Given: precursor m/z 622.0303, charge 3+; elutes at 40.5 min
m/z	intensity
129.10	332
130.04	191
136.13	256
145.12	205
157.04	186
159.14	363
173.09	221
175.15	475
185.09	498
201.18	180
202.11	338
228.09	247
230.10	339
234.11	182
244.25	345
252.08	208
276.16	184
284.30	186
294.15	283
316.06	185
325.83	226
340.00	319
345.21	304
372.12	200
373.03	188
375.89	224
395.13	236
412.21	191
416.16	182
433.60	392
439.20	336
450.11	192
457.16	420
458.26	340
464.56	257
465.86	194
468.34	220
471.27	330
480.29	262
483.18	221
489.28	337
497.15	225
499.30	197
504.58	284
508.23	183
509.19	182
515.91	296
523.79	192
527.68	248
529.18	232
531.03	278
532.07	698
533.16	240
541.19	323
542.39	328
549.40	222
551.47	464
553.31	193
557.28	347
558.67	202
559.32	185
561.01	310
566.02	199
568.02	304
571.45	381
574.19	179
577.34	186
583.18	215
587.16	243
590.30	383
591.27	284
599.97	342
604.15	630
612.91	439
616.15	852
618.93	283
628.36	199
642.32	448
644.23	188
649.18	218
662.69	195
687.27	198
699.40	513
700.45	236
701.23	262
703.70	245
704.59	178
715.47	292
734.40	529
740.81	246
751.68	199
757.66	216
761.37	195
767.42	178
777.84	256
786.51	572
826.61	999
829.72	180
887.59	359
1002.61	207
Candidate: LVHRLDKDTSGALLVAR (very high)
PTMs: none
Elemental formula: C81H142N26O24
Precursor mass error: +0.0 ppm
Matched intensity: 27%
Bonds covered: 11 of 16
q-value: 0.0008
Neutral mass: 1863.069 Da
Order taken from the database: L1-V2, H3-D6, V15-A16
Labelled peaks: 175.15 y1 | 345.21 y3 | 458.26 y4 | 571.45 y5 | 642.32 y6 | 699.40 y7 | 786.51 y8 | 887.59 y9 | 1002.61 y10 | 566.02 y11++ | 826.61 y15++ | 551.47 y15+++ | 734.40 b6 | 489.28 b8++ | 228.09 y2-H2O | 185.09 a2 | 616.15 parent-H2O+++ | 700.45 y7 M+1

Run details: Organisms in this study: Rhizobium sp. Leaf68 and Sphingomonas sp. Leaf257. Digested with trypsin. Fragmentation: HCD; instrument: Orbitrap Fusion. Expect fragment mass errors of up to 0.5 m/z.